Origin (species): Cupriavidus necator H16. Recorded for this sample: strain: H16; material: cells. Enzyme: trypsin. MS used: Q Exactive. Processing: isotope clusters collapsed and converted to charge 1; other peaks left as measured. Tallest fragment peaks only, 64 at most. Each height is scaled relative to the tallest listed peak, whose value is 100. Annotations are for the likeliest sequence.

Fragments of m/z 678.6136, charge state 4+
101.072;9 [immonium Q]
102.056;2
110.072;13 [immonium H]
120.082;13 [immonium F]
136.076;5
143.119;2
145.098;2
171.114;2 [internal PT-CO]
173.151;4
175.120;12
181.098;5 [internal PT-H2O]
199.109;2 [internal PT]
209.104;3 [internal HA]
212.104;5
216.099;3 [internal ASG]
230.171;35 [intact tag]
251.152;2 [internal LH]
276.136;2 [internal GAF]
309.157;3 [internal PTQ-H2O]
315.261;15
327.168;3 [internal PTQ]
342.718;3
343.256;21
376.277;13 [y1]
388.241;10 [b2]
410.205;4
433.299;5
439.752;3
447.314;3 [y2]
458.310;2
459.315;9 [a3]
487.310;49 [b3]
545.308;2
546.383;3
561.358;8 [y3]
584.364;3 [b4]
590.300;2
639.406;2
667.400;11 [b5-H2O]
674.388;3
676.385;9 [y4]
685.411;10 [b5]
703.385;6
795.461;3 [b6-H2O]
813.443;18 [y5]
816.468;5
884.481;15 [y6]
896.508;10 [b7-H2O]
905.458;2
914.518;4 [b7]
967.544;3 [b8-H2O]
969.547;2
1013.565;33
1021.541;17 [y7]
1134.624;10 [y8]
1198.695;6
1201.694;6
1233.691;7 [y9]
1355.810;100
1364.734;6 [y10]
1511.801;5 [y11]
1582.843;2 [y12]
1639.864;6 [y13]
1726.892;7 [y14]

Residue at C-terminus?
K = lysine.

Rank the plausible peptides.
[+229.1629]-GTVPTQTASGAFMVLHAHDNAK[+229.1629] (0.99)

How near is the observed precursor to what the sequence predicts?
Expected m/z 678.6139; deviation -0.5 ppm.